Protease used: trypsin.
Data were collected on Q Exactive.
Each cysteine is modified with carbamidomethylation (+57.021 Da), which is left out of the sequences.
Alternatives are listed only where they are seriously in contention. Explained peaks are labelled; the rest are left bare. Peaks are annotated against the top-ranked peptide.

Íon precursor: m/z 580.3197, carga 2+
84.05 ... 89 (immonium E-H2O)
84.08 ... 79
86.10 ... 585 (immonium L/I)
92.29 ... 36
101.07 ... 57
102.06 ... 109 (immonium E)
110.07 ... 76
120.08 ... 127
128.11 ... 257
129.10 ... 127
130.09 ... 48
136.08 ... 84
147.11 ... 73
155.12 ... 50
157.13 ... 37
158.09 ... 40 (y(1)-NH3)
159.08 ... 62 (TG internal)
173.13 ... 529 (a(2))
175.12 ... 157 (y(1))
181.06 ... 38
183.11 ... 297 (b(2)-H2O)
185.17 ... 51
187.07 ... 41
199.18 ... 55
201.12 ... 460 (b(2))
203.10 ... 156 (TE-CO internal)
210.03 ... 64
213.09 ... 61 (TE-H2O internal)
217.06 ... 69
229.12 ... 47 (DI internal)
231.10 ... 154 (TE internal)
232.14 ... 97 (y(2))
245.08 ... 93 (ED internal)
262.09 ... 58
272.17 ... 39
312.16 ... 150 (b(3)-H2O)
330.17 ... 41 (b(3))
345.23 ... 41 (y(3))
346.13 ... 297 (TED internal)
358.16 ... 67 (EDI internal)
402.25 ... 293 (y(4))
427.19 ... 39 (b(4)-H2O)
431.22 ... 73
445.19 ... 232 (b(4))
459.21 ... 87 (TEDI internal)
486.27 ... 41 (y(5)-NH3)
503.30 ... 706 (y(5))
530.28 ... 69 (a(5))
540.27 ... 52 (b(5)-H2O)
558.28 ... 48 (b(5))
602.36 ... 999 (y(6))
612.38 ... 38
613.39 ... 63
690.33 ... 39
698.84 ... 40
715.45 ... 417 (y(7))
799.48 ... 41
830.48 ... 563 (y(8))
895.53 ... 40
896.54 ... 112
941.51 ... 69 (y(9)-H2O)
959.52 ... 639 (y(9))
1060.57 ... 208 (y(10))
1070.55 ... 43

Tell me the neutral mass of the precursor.
1158.625 Da [(m/z − 1.00728) × 2].

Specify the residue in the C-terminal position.
R, that is, arginine.

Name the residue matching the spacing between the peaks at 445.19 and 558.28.
The step is 113.09; leucine or isoleucine (L/I) has residue mass 113.08 and matches it.

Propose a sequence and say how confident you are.
VTEDIVTGLGR (confidence 0.99)

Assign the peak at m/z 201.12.
The ion b(2) accounts for m/z 201.12: the first 2 residues (VT), charge 1+.

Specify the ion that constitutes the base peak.
Ion: y(6). m/z: 602.36. Corresponds to the last 6 residues (VTGLGR), charge 1+.